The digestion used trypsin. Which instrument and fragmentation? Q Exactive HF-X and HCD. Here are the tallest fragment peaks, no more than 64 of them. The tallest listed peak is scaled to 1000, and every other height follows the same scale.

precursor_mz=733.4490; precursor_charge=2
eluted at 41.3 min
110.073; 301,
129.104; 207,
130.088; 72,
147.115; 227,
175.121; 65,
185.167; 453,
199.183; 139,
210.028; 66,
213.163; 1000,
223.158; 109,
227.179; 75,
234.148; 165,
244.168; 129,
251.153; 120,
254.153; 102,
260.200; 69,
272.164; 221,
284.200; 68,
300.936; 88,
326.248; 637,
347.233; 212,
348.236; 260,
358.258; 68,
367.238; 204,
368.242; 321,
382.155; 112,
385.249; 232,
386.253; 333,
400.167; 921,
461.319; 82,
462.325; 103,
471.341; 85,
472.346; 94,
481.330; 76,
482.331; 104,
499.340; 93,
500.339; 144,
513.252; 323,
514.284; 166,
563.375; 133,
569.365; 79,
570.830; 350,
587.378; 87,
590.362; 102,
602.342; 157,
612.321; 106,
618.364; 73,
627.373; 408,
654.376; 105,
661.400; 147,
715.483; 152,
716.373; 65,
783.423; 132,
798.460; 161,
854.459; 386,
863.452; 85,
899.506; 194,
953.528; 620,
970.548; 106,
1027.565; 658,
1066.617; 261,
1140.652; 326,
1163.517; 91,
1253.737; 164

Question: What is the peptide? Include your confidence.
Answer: VIIIGATHAGTATIK
Estimated confidence: 99%

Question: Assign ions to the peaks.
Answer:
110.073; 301 immonium H,
129.104; 207 y1-H2O,
130.088; 72 y1-NH3,
147.115; 227 y1,
175.121; 65 unassigned,
185.167; 453 a2,
199.183; 139 internal II-CO,
210.028; 66 unassigned,
213.163; 1000 b2,
223.158; 109 unassigned,
227.179; 75 internal II,
234.148; 165 unassigned,
244.168; 129 unassigned,
251.153; 120 unassigned,
254.153; 102 unassigned,
260.200; 69 y2,
272.164; 221 unassigned,
284.200; 68 internal IIG,
300.936; 88 unassigned,
326.248; 637 b3,
347.233; 212 unassigned,
348.236; 260 unassigned,
358.258; 68 unassigned,
367.238; 204 unassigned,
368.242; 321 unassigned,
382.155; 112 unassigned,
385.249; 232 unassigned,
386.253; 333 unassigned,
400.167; 921 unassigned,
461.319; 82 unassigned,
462.325; 103 unassigned,
471.341; 85 unassigned,
472.346; 94 unassigned,
481.330; 76 unassigned,
482.331; 104 unassigned,
499.340; 93 unassigned,
500.339; 144 unassigned,
513.252; 323 unassigned,
514.284; 166 y11++,
563.375; 133 unassigned,
569.365; 79 unassigned,
570.830; 350 y12++,
587.378; 87 unassigned,
590.362; 102 y6,
602.342; 157 unassigned,
612.321; 106 unassigned,
618.364; 73 y13-H2O++,
627.373; 408 y13++,
654.376; 105 unassigned,
661.400; 147 y7,
715.483; 152 unassigned,
716.373; 65 unassigned,
783.423; 132 unassigned,
798.460; 161 y8,
854.459; 386 unassigned,
863.452; 85 unassigned,
899.506; 194 y9,
953.528; 620 unassigned,
970.548; 106 y10,
1027.565; 658 y11,
1066.617; 261 unassigned,
1140.652; 326 y12,
1163.517; 91 unassigned,
1253.737; 164 y13

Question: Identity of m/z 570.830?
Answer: The ion at m/z 570.830 is y12++, corresponding to the last 12 residues (IGATHAGTATIK), charge 2+.

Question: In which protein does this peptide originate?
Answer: FAD-dependent oxidoreductase (KII88_06195, A0AB35G018, Leuconostoc gelidum), residues 3 to 17.

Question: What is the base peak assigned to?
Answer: m/z 213.163 corresponds to b2, i.e. the first 2 residues (VI), charge 1+.

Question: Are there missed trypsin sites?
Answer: Zero.